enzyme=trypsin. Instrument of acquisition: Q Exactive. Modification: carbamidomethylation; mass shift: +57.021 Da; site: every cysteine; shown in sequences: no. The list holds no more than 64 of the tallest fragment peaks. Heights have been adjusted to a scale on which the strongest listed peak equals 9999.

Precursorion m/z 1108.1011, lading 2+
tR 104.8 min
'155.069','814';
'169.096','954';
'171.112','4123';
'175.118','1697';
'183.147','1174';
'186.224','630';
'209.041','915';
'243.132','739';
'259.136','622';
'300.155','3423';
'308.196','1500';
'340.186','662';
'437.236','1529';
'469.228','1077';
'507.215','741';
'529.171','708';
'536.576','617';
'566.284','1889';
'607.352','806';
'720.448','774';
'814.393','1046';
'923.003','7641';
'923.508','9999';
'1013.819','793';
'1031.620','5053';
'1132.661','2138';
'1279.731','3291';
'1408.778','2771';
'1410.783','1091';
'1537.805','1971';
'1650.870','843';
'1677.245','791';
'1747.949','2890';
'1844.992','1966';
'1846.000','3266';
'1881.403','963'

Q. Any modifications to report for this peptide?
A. Negative.

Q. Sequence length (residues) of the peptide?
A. A total of 20 residues.

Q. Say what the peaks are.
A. AP internal (169.096), b2 (171.112), y1 (175.118), LE internal (243.132), y2-NH3 (259.136), b3 (300.155), PPL internal (308.196), PLE internal (340.186), PPLE internal (437.236), PLEE internal (469.228), y5 (607.352), y16 2+ (923.003), y16 2+ 13C (923.508), y9 (1031.620), y10 (1132.661), y11 (1279.731), y12 (1408.778), y13 (1537.805), y15 (1747.949), y16 (1844.992), y16 13C (1846.000)

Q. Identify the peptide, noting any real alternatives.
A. AVEAPPLEEFTPTLLFALTR - near certain

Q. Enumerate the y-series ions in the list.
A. y1, y5, y9, y10, y11, y12, y13, y15 and y16.